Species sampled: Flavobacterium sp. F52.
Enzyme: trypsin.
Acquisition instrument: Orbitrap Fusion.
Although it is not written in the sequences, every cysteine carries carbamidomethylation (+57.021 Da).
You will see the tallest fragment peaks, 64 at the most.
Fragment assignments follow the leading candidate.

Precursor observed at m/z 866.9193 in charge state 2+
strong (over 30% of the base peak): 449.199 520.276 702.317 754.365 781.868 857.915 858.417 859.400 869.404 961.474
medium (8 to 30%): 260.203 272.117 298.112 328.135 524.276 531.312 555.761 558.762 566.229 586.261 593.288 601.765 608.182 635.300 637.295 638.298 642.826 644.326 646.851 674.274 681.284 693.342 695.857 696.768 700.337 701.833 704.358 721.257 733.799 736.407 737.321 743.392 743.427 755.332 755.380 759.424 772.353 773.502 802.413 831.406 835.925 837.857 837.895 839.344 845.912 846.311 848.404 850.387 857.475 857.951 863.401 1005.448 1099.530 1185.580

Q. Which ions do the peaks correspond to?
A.
mz,ion
449.199,b4+
531.312,y5+
593.288,y11++
601.765,b11++
635.300,b6+
637.295,b12++
642.826,y12++
700.337,y13++
737.321,b14++
754.365,b7-H2O+
759.424,y7+
772.353,b7+
781.868,y14++
831.406,y15++
857.915,precursor-H2O++
858.417,precursor-NH3++
859.400,b8+
961.474,y9+
1185.580,y11+

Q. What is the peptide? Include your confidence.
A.
1. AVYDVSHSDIDAEALK (99%)

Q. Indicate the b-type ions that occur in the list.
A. b4, b6, b7, b8, b11, b12 and b14.